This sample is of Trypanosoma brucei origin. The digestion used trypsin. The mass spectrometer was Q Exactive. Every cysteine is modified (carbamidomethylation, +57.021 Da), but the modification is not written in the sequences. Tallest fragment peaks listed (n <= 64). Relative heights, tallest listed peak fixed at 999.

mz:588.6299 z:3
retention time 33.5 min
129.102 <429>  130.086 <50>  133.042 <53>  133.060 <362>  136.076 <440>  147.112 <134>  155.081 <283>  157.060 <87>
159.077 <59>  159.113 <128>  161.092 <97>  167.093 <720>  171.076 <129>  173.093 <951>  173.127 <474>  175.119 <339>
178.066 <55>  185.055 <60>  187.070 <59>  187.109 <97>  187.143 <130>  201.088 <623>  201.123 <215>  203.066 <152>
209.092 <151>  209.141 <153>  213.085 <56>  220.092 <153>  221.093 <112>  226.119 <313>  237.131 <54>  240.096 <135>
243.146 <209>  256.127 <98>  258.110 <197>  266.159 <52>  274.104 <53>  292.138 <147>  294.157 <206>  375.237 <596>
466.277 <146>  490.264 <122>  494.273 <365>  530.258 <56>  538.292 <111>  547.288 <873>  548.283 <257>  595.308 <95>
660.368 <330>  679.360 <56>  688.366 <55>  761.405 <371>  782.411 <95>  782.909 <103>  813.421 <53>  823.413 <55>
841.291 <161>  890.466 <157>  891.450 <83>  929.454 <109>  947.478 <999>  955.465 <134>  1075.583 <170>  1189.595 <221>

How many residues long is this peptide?
17 residues.

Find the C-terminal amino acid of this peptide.
It is arginine (R).

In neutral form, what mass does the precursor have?
The neutral mass is 1762.868 Da, from (m/z − 1.00728) × 3.

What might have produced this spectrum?
AETSSVNKGETLGDTVR 99%

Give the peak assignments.
y1 at 175.119, y3 at 375.237, y4 at 490.264, y5 at 547.288, y6 at 660.368, y7 at 761.405, y8 at 890.466, y9 at 947.478, y10 at 1075.583, y10²⁺ at 538.292, y11 at 1189.595, y11²⁺ at 595.308, y13²⁺ at 688.366, y15²⁺ at 782.411, b2 at 201.088, y5-NH3 at 530.258, y9-H2O at 929.454, y13-H2O²⁺ at 679.360, a2 at 173.093, int SV-CO at 159.113, int TV-CO at 173.127, int SV at 187.109, int TV at 201.123, int NK at 243.146, int GDT at 274.104, y15²⁺ isotope at 782.909

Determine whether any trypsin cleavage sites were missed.
1 missed, following K8.

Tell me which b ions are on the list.
b2.

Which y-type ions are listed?
y1, y3, y4, y5, y6, y7, y8, y9, y10, y11, y13 and y15.

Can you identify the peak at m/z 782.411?
Peak at m/z 782.411, assigned y15²⁺: the last 15 residues (TSSVNKGETLGDTVR), charge 2+.